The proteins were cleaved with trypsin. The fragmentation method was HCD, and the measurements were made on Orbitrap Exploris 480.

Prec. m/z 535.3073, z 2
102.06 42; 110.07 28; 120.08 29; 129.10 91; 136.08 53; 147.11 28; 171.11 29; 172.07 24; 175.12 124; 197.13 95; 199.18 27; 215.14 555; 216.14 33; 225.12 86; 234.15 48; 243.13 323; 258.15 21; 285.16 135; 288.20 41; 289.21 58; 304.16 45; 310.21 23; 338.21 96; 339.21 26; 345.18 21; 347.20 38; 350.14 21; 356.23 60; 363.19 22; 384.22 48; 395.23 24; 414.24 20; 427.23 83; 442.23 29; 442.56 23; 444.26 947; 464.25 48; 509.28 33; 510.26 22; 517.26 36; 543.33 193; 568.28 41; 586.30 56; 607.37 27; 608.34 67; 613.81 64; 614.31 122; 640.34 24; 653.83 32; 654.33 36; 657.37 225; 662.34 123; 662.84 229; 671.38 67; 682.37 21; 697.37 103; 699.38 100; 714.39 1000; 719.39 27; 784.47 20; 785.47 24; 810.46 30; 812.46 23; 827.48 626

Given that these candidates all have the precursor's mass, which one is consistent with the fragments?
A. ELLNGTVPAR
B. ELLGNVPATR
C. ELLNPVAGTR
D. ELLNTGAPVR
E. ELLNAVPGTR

Option: B; peptide: ELLGNVPATR.

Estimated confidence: 99%
Assignments: 102.06 = a1, 171.11 = internal LG, 172.07 = internal GN, 175.12 = y1, 197.13 = internal VP, 215.14 = a2, 225.12 = b2-H2O, 243.13 = b2, 285.16 = internal LGN, 338.21 = b3-H2O, 347.20 = y3, 384.22 = internal LGNV, 395.23 = b4-H2O, 414.24 = y8++, 427.23 = y4-NH3, 444.26 = y4, 509.28 = b5-H2O, 510.26 = b5-NH3, 543.33 = y5, 608.34 = b6-H2O, 640.34 = y6-NH3, 657.37 = y6, 697.37 = y7-NH3, 714.39 = y7, 810.46 = y8-NH3, 827.48 = y8